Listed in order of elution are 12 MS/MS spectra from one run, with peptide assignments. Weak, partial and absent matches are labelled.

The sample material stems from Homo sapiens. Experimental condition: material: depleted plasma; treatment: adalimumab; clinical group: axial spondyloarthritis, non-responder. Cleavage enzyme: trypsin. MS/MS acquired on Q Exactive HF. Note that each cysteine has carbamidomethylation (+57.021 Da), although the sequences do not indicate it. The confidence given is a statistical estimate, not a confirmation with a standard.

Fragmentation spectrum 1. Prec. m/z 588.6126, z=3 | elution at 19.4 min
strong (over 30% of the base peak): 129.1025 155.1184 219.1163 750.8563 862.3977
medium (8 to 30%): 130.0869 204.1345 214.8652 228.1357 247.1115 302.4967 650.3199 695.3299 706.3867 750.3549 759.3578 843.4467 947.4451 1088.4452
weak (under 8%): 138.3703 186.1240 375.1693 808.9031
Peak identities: y(1)-H2O (129.1025), y(1)-NH3 (130.0869), y(2)-H2O (186.1240), y(2) (204.1345), a(2) (219.1163), VQ internal (228.1357), b(2) (247.1115), b(3) (375.1693), y(11)²⁺ (695.3299), y(6) (706.3867), y(12)-H2O²⁺ (750.3549), y(12)-NH3²⁺ (750.8563), y(12)²⁺ (759.3578), y(13)²⁺ (808.9031), y(7) (843.4467)
Leading candidate: M[Oxidation]VQQ[Deamidated]ECKHFQNLGK
Confidence: 80%

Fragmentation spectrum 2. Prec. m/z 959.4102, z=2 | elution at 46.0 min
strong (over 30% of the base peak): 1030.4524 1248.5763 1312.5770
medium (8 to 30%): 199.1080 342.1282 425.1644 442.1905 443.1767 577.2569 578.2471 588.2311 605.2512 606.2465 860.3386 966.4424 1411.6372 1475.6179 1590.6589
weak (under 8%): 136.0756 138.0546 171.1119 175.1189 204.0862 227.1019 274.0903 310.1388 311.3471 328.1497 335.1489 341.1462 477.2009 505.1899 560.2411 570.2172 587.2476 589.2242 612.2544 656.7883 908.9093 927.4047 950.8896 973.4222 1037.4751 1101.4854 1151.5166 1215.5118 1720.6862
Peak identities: Y immonium (136.0756), a(2) (171.1119), y(1) (175.1189), b(2) (199.1080), PE internal (227.1019), b(3)-H2O (310.1388), b(3) (328.1497), y(2) (335.1489), PEN[Deamidated] internal (342.1282), b(4)-H2O (425.1644), b(4) (443.1767), PEN[Deamidated]Y internal (505.1899), a(5) (578.2471), b(5)-H2O (588.2311), b(5) (606.2465), y(4) (612.2544), y(11)²⁺ (656.7883), y(6) (860.3386), precursor-CH4SO²⁺ (927.4047), precursor-NH3²⁺ (950.8896), y(8)-CH4SO (966.4424), y(7) (973.4222), y(8) (1030.4524), y(9)-CH4SO (1037.4751), y(9) (1101.4854), y(10) (1215.5118), y(11)-CH4SO (1248.5763), y(11) (1312.5770), y(12)-CH4SO (1411.6372), y(13) (1590.6589)
Leading candidate: TPEN[Deamidated]YPNAGLTM[Oxidation]NYCR
Confidence: 95%
Elemental formula: C80H120N22O29S2 | Explained intensity: 81% | Protein's organism: Homo sapiens

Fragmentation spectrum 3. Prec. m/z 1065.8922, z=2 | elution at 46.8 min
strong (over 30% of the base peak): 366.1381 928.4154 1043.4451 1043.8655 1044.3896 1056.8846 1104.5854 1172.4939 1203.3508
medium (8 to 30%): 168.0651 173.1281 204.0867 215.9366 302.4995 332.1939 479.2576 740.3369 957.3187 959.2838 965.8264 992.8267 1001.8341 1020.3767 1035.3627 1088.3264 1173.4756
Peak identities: a(2) (173.1281), y(3) (332.1939), y(4) (479.2576), y(6) (740.3369), y(8) (928.4154), y(16)-NH3²⁺ (957.3187), b(8) (959.2838), y(16)²⁺ (965.8264), y(9) (1043.4451), precursor-H2O²⁺ (1056.8846), b(9) (1088.3264), y(10) (1172.4939), b(10) (1203.3508)
Leading candidate: SLGECCDVEDSTTCFNAK plus a calcium ion in place of two protons (+37.947 Da), site not determined
Confidence: 40%

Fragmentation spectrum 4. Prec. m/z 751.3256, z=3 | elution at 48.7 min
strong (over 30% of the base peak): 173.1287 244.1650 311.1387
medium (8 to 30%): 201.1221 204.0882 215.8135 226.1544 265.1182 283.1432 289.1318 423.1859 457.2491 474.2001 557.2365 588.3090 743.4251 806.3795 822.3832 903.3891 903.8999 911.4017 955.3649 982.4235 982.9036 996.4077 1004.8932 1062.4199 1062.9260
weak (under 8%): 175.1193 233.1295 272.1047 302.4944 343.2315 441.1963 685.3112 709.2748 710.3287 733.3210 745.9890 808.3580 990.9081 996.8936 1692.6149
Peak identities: y(2)-H2O (226.1544), y(2) (244.1650), b(2)-NH3 (272.1047), b(2) (289.1318), y(3) (343.2315), y(13)-H2O²⁺ (733.3210), y(7) (743.4251), b(8) (955.3649), y(17)²⁺ (982.4235), b(17)-NH3²⁺ (996.4077), b(17)²⁺ (1004.8932), y(18)²⁺ (1062.4199), y(18)²⁺ 13C (1062.9260)
Leading candidate: KCSYTEDAQCIDGTIEVPK plus a potassium ion in place of a proton (+37.956 Da), site not determined
Confidence: 40%

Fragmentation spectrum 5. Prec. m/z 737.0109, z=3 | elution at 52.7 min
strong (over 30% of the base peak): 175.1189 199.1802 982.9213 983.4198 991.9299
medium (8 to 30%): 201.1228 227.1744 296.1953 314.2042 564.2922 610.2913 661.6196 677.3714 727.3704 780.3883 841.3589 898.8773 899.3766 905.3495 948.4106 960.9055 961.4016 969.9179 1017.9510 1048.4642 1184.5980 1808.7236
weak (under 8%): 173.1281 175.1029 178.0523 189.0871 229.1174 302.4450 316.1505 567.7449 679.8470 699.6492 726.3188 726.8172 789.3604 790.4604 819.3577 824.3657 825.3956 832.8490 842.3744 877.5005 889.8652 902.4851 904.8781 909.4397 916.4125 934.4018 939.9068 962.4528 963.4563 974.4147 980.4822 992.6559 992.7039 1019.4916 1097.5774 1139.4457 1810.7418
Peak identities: IS-CO internal (173.1281), y(1) (175.1189), a(2) (199.1802), IS internal (201.1228), b(2) (227.1744), b(3)-H2O (296.1953), b(3) (314.2042), VDT internal (316.1505), b(10)²⁺ (567.7449), y(17)³⁺ (661.6196), y(14)-NH3²⁺ (832.8490), y(14)²⁺ (841.3589), y(15)-H2O²⁺ (889.8652), y(15)²⁺ (898.8773), y(15)²⁺ 13C (899.3766), y(16)-NH3²⁺ (939.9068), y(16)²⁺ (948.4106), y(8) (962.4528), y(17)-H2O²⁺ (982.9213), y(17)-NH3²⁺ (983.4198), y(17)²⁺ (991.9299), b(18)²⁺ (1017.9510), y(18)²⁺ (1048.4642)
Leading candidate: LISVDTEHSNIYLQNGPDR with a calcium ion in place of two protons (+37.947 Da) (unlocalised)
Confidence: 40%

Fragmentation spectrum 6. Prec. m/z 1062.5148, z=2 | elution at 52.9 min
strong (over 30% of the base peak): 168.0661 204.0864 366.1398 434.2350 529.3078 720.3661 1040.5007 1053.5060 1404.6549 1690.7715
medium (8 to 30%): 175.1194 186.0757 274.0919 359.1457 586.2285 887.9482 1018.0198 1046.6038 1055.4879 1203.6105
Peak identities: y(1) (175.1194), y(4) (434.2350), b(6) (720.3661), y(15)²⁺ (887.9482), precursor-H2O²⁺ (1053.5060), b(10) (1203.6105), y(12) (1404.6549), b(14) (1690.7715)
Leading candidate: YGQ[Deamidated]TIRPICLPCTEGTTR
Confidence: 85%
Elemental formula: C89H146N26O30S2 | Explained intensity: 44% | Protein's organism: Homo sapiens

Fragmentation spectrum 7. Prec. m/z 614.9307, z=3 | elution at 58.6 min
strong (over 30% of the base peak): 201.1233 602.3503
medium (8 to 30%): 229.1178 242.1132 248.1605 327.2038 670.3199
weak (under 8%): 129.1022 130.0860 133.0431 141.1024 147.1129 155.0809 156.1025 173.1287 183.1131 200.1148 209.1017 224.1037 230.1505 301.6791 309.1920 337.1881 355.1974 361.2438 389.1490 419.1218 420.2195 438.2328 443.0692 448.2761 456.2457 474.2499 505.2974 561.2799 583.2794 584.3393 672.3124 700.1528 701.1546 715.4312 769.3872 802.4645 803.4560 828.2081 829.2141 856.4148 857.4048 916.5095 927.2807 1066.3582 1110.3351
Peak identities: y(1)-H2O (129.1022), y(1)-NH3 (130.0860), C(cam) immonium (133.0431), y(1) (147.1129), PG internal (155.0809), a(2) (201.1233), PGS-H2O internal (224.1037), b(2) (229.1178), y(2)-H2O (230.1505), PGS internal (242.1132), y(2) (248.1605), y(6)²⁺ (301.6791), SLPG internal (355.1974), y(3) (361.2438), b(3) (389.1490), y(4) (448.2761), PGSIT internal (456.2457), y(5) (505.2974), y(6)-H2O (584.3393), y(6) (602.3503), y(7) (715.4312), y(8) (802.4645), b(6) (828.2081), y(9) (916.5095), b(7) (927.2807), b(9)-H2O (1110.3351)
Leading candidate: DICEEQVNSLPGSITK and an iron(III) ion in place of three protons (+52.911 Da), position not fixed by the fragments
Confidence: 90%
Protein's organism: Homo sapiens

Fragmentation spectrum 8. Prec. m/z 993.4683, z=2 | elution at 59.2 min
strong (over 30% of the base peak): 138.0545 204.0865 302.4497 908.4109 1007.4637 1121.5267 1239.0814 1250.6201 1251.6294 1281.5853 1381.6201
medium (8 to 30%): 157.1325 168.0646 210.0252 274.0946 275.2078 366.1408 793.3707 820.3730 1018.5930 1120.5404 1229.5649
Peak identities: y(2) (275.2078), y(6) (793.3707), y(7) (908.4109), y(8) (1007.4637), y(9) (1120.5404), y(11) (1381.6201)
Leading candidate: QEFSITCLVDEEEMKK
Confidence: 90%
Elemental formula: C84H136N20O31S2 | Explained intensity: 36% | Protein's organism: Homo sapiens

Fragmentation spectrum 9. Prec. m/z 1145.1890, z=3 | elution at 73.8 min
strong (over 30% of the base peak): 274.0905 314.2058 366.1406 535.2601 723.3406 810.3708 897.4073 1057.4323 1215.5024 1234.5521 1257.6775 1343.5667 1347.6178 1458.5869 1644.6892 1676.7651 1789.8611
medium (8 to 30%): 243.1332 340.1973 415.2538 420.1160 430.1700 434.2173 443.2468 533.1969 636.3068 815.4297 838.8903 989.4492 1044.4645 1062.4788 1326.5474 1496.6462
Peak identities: LQ[Deamidated] internal (243.1332), b(3) (314.2058), PNK internal (340.1973), a(4) (415.2538), CSGD internal (420.1160), WDQ internal (430.1700), y(3) (434.2173), b(4) (443.2468), y(4) (535.2601), y(5) (636.3068), y(6) (723.3406), y(7) (810.3708), b(16)²⁺ (838.8903), y(8) (897.4073), y(9) (1057.4323), y(11) (1215.5024), b(12) (1257.6775), y(24)²⁺ (1326.5474), y(12) (1343.5667), y(13) (1458.5869), y(14) (1644.6892), b(16) (1676.7651), b(17) (1789.8611)
Leading candidate: SLLQ[Deamidated]PNKFGGTICSGDIWDQASCSSSTTCVR
Confidence: 80%
Not ruled out: SLLQPN[Deamidated]KFGGTICSGDIWDQASCSSSTTCVR [15%]
Protein's organism: Homo sapiens

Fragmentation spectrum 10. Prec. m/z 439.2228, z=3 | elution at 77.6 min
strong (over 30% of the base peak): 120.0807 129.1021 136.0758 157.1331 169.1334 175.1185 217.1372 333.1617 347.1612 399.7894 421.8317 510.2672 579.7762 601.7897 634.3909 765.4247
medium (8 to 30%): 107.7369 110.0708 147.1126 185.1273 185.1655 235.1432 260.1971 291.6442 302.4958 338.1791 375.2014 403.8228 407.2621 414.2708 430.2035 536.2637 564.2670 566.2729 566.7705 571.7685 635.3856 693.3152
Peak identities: Y immonium (136.0758), a(2) (157.1331), y(1) (175.1185), b(2) (185.1273), y(2) (338.1791), y(4) (510.2672), b(5) (564.2670), y(9)²⁺ (566.2729), y(9)²⁺ 13C (566.7705), y(10)²⁺ (601.7897), b(6) (693.3152)
Leading candidate: LALDLEIATYR, carrying a calcium ion in place of two protons (+37.947 Da) at an undetermined site
Confidence: 85%

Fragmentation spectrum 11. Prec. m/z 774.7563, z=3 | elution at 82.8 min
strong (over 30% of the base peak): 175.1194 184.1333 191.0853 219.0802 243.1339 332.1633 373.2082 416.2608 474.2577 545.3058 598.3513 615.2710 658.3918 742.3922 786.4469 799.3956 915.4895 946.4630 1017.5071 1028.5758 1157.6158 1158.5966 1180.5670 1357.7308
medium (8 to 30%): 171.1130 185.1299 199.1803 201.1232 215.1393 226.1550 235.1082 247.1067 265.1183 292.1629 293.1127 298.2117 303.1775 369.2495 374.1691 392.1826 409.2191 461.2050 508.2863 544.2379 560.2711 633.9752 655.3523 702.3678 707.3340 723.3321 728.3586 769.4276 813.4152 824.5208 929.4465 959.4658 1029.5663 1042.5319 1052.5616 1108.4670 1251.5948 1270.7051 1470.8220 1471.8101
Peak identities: y(1) (175.1194), AL internal (185.1299), a(2) (191.0853), LS internal (201.1232), LE-CO internal (215.1393), b(2) (219.0802), LE internal (243.1339), YK internal (292.1629), y(2) (303.1775), b(3) (332.1633), EVY-H2O internal (374.1691), EVY internal (392.1826), y(3) (416.2608), b(4) (461.2050), y(4) (545.3058), b(5) (560.2711), y(5) (658.3918), b(6) (723.3321), y(6)-NH3 (769.4276), y(6) (786.4469), y(7) (915.4895), y(8) (1028.5758), y(9) (1157.6158), y(10) (1270.7051), y(11) (1357.7308), y(12) (1470.8220), b(13)-CH4SO (1471.8101)
Leading candidate: M[Oxidation]ALEVYKLSLEIEQLELQR via the M+1 peak
Confidence: 99%
Elemental formula: C103H173N25O33S | Explained intensity: 48% | Protein's organism: Homo sapiens

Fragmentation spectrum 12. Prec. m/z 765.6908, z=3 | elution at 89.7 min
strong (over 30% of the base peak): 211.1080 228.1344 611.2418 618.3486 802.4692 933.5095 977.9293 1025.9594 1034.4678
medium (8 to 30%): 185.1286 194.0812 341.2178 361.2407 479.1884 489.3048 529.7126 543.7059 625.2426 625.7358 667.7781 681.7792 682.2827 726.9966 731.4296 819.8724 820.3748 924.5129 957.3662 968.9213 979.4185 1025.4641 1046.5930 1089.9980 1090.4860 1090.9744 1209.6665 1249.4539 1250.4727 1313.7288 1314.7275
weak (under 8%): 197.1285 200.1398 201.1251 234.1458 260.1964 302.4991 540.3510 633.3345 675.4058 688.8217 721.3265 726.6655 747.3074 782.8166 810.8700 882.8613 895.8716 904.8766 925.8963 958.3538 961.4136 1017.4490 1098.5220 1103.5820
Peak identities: AI internal (185.1286), a(2) (200.1398), LS internal (201.1251), b(2)-NH3 (211.1080), b(2) (228.1344), y(2) (260.1964), b(3) (341.2178), y(3) (361.2407), y(4) (489.3048), y(5) (618.3486), y(6) (731.4296), y(7) (802.4692), y(13)-H2O²⁺ (810.8700), y(13)²⁺ (819.8724), y(13)²⁺ 13C (820.3748), y(15)-NH3²⁺ (925.8963), y(8) (933.5095), b(8) (957.3662), y(16)-H2O²⁺ (968.9213), y(16)²⁺ (977.9293), y(17)-H2O²⁺ (1025.4641), y(17)-NH3²⁺ (1025.9594), y(17)²⁺ (1034.4678), y(9) (1046.5930), y(18)-NH3²⁺ (1089.9980), y(10) (1209.6665)
Leading candidate: VQLSNDFDEYIMAIEQTIK and a potassium ion in place of a proton (+37.956 Da), position not fixed by the fragments
Confidence: 90%
Protein's organism: Homo sapiens